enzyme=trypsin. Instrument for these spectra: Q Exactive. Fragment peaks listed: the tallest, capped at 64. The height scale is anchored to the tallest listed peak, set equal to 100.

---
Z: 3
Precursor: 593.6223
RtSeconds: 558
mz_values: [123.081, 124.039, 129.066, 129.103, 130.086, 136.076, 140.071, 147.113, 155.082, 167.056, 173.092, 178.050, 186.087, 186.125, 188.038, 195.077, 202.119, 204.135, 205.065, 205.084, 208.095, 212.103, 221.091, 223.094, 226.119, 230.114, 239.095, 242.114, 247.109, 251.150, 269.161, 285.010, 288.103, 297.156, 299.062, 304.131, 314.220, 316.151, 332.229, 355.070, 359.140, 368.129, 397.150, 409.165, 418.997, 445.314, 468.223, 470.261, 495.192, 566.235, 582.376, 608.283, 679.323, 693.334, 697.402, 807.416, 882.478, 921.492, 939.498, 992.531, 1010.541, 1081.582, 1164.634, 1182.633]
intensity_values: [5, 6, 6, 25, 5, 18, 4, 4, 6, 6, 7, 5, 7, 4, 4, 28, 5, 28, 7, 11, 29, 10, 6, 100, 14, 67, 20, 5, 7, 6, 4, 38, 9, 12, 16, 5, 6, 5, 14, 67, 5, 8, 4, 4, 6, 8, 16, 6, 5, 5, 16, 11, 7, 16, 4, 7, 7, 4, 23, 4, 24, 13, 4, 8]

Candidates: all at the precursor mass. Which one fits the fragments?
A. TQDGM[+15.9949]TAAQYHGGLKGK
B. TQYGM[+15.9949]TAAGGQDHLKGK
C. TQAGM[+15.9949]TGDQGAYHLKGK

Chosen: B (TQYGM[+15.9949]TAAGGQDHLKGK). Number of matched b and y ions: 5 for A, 13 for B and 6 for C.

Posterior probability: 0.99
Peaks accounted for: [(230.114, "b2"), (204.135, "y2"), (129.103, "y1-18"), (1010.541, "y10"), (939.498, "y9"), (136.076, "immonium Y"), (582.376, "y5"), (332.229, "y3"), (1081.582, "y11"), (212.103, "b2-18"), (368.129, "int. YGM[+15.9949]"), (445.314, "y4"), (1182.633, "y12"), (882.478, "y8"), (186.087, "int. AGG"), (470.261, "y9^2"), (314.220, "y3-18"), (202.119, "a2"), (130.086, "y1-17"), (921.492, "y9-18"), (186.125, "y2-18"), (697.402, "y6"), (992.531, "y10-18"), (147.113, "y1")]